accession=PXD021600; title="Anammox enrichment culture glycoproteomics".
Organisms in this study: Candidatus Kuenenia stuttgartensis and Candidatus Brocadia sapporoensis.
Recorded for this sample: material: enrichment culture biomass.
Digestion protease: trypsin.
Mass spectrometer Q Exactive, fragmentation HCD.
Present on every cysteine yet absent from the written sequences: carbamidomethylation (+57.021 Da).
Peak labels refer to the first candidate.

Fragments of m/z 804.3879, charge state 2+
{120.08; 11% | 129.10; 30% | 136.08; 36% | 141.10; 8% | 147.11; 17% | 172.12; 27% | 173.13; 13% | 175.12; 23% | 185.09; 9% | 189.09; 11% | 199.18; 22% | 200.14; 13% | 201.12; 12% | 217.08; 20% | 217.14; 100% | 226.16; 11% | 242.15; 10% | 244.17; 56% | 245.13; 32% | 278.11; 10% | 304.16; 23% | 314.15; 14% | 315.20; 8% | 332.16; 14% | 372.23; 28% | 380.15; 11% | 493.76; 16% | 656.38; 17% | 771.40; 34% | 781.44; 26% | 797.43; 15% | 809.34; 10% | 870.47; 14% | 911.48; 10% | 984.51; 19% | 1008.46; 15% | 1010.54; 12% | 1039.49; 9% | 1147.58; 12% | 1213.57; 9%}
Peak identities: y1-H2O (129.10), immonium Y (136.08), y1 (147.11), int(LS-CO) (173.13), int(SE-CO) (189.09), int(LS) (201.12), int(SE) (217.08), a2 (217.14), y2-H2O (226.16), y2 (244.17), b2 (245.13), int(YN) (278.11), b3-H2O (314.15), y3 (315.20), b3 (332.16), y4 (372.23), int(SEY) (380.15), y7 (656.38), y8 (771.40), y9 (870.47), y10 (984.51), y11 (1147.58)
Peptide call: MLSEYNVDANVGAPK
Estimated confidence: good, 90%
Mods: none | Monoisotopic mass: 1606.7661 Da | Cleavages seen: 11 of 14 | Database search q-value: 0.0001 | From protein: Elongation factor G (fusA, Q1Q141) | Protein positions: 462-476 | Protein's organism: Kuenenia stuttgartiensis | Neutral mass: 1606.761 Da